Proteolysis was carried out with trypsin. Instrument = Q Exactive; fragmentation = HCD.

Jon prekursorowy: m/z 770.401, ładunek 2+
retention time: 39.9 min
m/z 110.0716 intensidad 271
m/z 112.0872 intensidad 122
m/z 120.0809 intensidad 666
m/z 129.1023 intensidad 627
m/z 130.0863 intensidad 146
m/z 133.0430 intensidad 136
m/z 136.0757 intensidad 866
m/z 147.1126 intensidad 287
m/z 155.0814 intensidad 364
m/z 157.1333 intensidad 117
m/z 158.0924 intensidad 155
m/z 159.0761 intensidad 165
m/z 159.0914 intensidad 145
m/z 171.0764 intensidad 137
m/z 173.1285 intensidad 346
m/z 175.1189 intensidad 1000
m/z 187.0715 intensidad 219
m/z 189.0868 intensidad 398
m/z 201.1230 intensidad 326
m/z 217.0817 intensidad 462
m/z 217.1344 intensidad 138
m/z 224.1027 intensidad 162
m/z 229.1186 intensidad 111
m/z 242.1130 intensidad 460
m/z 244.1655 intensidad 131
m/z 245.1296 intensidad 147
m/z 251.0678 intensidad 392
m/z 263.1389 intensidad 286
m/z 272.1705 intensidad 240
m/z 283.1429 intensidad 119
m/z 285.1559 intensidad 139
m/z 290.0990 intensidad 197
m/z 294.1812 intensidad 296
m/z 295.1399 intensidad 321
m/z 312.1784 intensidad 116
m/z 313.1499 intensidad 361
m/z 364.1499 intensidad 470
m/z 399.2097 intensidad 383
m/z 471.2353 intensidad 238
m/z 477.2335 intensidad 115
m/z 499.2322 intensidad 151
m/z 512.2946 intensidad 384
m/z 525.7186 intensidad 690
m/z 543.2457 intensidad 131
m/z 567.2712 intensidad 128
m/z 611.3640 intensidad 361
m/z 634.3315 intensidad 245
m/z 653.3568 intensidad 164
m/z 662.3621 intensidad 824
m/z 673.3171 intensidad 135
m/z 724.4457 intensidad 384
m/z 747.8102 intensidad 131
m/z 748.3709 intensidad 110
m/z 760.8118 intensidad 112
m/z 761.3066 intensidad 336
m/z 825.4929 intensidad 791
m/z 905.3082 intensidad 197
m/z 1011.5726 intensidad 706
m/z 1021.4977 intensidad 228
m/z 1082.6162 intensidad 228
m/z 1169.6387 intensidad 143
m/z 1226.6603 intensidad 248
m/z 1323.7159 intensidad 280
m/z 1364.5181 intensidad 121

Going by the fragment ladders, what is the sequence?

With a charge of 2+, the precursor at m/z 770.401 amounts to 1538.787 Da as a neutral molecule.

y series, read from the C-terminus, starting from water plus a proton (19.018):
y1 175.1189: +156.1011 = R
y2 312.1784: +137.0595 = H
y3 399.2097: +87.0313 = S
y4 512.2946: +113.0849 = L/I
y5 611.3640: +99.0694 = V
y6 724.4457: +113.0817 = L/I
y7 825.4929: +101.0472 = T
y8 1011.5726: +186.0797 = W
y9 1082.6162: +71.0436 = A
y10 1169.6387: +87.0225 = S
y11 1226.6603: +57.0216 = G
y12 1323.7159: +97.0556 = P
Gap between the last y ion and the whole peptide (MH+): 216.08 = possibly D + T, or E + S

These singly charged ions give only part of the sequence: (216.08 Da)PGSAWTLVLSHR. Each L may be isoleucine.

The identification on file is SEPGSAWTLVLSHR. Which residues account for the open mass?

216.08 = SE (calculated 216.075)
The peptide's calculated mass is 1538.784 Da.

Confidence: very strong, 99%
Fragment ions: 175.1189 = y1, 662.3621 = y12²⁺, 825.4929 = y7, 1011.5726 = y8, 217.0817 = b2, 242.1130 = int PGS, 189.0868 = a2, 724.4457 = y6, 512.2946 = y4, 399.2097 = y3, 313.1499 = int PGSA, 611.3640 = y5, 1323.7159 = y12, 110.0716 = imm. H, 1226.6603 = y11, 1082.6162 = y9, 653.3568 = y12-H2O²⁺, 224.1027 = int PGS-H2O, 158.0924 = y1-NH3, 499.2322 = int PGSAW, 159.0914 = imm. W, 1169.6387 = y10, 112.0872 = imm. R-NH3, 312.1784 = y2